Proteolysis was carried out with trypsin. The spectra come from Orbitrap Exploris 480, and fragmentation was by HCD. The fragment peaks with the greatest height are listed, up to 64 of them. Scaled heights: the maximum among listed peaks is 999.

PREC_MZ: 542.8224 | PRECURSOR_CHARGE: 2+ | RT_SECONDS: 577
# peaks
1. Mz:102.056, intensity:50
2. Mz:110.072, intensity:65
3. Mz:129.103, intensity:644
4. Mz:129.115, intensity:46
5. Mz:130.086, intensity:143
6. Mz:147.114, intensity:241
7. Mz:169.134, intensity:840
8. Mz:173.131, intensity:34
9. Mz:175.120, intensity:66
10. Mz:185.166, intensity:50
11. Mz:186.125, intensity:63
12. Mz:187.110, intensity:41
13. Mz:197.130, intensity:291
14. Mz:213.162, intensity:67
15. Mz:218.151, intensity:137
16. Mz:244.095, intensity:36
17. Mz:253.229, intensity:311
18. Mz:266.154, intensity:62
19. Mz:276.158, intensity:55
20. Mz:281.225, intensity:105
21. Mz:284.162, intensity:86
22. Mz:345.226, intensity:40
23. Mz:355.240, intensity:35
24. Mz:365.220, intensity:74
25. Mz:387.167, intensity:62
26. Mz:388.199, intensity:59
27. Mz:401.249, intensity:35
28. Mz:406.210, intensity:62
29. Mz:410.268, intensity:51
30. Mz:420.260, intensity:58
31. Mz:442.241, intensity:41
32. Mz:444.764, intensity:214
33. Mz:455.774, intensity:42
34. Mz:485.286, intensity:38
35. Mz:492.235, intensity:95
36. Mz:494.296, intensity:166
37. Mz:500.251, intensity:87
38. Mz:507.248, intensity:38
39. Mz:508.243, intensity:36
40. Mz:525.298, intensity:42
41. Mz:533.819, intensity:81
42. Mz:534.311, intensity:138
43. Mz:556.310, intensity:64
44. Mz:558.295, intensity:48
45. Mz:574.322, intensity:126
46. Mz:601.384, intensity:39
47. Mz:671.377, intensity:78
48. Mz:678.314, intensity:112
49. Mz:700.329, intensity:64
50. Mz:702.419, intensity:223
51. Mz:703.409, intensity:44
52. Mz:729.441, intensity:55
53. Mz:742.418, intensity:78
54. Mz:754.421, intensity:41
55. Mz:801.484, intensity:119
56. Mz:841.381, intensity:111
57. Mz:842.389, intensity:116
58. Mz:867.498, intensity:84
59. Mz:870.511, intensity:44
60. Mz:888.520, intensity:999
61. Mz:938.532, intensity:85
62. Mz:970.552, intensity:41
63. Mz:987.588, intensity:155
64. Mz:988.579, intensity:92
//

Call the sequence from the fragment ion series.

The precursor m/z of 542.8224 at charge 2+ translates to a neutral mass of 1083.630 Da.

Here is the y series, read from the C-terminus and starting from water plus a proton (19.018):
y1 147.114: +128.096 = K
y2 218.151: +71.037 = A
y? 574.322: +356.171 = a gap, not read here
y? 702.419: +128.097 = K
y? 801.484: +99.065 = V
y? 888.520: +87.036 = S
y? 987.588: +99.068 = V
Between the last y ion and the whole peptide (MH+): 97.05 = P

b ions, from the N-terminus, starting at a proton (1.007):
b2 197.130: +196.123 = a gap that may be P + V (this step gives no order)
b3 284.162: +87.032 = S
b? 867.498: +583.336 = a gap, not read here
b? 938.532: +71.034 = A
The whole peptide (MH+ - H2O) lies 128.09 above the last b ion, matching K

Sequence with mass gaps: PVSVK[356.171 Da]AK.

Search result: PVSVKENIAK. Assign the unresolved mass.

The gap of 356.171 is ENI, calculated 356.170.
Calculated mass 1083.629 Da; observed 1083.630 Da.

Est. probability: 99%
Annotated peaks: imm. E = 102.056 | y1-H2O = 129.103 | y1-NH3 = 130.086 | y1 = 147.114 | a2 = 169.134 | int VS = 187.110 | b2 = 197.130 | y2 = 218.151 | int EN = 244.095 | b3-H2O = 266.154 | b3 = 284.162 | b4-H2O = 365.220 | y7++ = 401.249 | y8++ = 444.764 | y9++ = 494.296 | p-H2O++ = 533.819 | p-NH3++ = 534.311 | y5-H2O = 556.310 | y5 = 574.322 | y6 = 702.419 | y7 = 801.484 | b8 = 867.498 | y8-H2O = 870.511 | y8 = 888.520 | b9 = 938.532 | y9 = 987.588